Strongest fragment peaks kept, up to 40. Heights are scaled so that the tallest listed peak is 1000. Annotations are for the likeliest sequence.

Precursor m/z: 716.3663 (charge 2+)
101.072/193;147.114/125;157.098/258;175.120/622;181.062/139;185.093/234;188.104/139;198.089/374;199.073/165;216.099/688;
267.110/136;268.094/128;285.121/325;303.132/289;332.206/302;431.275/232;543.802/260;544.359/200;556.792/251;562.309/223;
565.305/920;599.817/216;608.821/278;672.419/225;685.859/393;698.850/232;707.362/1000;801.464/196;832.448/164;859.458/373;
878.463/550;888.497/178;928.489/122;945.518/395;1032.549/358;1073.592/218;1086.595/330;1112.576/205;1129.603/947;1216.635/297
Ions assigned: 101.072 = a1 | 157.098 = int(SP-CO) | 175.120 = y1 | 185.093 = int(SP) | 188.104 = a2 | 198.089 = b2-H2O | 199.073 = b2-NH3 | 216.099 = b2 | 285.121 = b3-H2O | 303.132 = b3 | 332.206 = y2 | 431.275 = y3 | 544.359 = y4 | 556.792 = y10-NH3^2+ | 565.305 = y10^2+ | 599.817 = y11-H2O^2+ | 608.821 = y11^2+ | 672.419 = y5 | 707.362 = precursor-H2O^2+ | 801.464 = y6 | 888.497 = y7 | 928.489 = y8-NH3 | 945.518 = y8 | 1032.549 = y9 | 1112.576 = y10-NH3 | 1129.603 = y10 | 1216.635 = y11
Top hit: QSSPSGSEQLVR(+0.98)R
Conf.: 98%
Molecular formula: C57H98N20O23
Intensity explained: 75%
Bonds covered: 11 of 12
Protein's organism: Homo sapiens
Neutral mass: 1430.718 Da
Order not shown by the fragments: Q1-S2

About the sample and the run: The sample was sourced from Homo sapiens. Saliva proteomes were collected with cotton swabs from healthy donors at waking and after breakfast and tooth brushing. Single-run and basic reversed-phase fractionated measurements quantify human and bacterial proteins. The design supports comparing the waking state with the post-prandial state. Digestion enzyme: trypsin. The experiment used HCD for fragmentation.